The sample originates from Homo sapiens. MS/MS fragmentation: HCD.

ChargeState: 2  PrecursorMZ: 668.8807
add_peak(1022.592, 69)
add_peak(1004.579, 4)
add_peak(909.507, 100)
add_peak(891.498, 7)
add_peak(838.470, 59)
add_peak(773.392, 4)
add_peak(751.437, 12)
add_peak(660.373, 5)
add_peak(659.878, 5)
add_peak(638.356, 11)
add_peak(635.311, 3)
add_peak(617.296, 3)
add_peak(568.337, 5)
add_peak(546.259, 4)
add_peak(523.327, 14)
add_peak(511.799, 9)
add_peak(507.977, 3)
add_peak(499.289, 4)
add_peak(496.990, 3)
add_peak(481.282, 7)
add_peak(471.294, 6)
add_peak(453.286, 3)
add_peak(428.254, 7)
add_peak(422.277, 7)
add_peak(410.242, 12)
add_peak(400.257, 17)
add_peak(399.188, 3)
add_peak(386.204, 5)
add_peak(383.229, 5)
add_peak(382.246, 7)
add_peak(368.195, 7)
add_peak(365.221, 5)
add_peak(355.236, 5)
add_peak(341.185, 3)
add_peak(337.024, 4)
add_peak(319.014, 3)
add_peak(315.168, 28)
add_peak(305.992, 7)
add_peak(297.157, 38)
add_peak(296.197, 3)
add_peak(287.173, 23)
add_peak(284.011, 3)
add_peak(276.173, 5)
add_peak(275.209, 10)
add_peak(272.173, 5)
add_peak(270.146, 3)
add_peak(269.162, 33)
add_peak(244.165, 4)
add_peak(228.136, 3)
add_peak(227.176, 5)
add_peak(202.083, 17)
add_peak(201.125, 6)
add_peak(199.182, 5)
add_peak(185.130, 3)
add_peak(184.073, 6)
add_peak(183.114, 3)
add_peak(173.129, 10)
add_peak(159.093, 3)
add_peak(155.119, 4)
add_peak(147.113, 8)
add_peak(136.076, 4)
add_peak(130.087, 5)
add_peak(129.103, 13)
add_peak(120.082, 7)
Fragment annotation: imm F 120.082; y1-H2O 129.103; y1-NH3 130.087; y1 147.113; int SI-CO 173.129; int SI-H2O 183.114; b3-H2O 184.073; int LA 185.130; int IL-CO 199.182; int SI 201.125; b3 202.083; int IL 227.176; y2 275.209; int FK 276.173; a4 287.173; b4-H2O 297.157; b4 315.168; a5 400.257; b5-H2O 410.242; y3 422.277; b5 428.254; a6 471.294; b6-H2O 481.282; b6 499.289; y9^2 511.799; y4 523.327; y10^2 568.337; y5 638.356; parent-H2O^2 659.878; parent-NH3^2 660.373; y6 751.437; y7 838.470; y8-H2O 891.498; y8 909.507; y9-H2O 1004.579; y9 1022.592
Peptide: GGSILASLDTFKK (99%)
Modifications: none; Mass error: +5.3 ppm; Backbone bonds with an ion: 10 of 12; Observed mass: 1335.747 Da; Order not fixed by the main ion series: G1-S3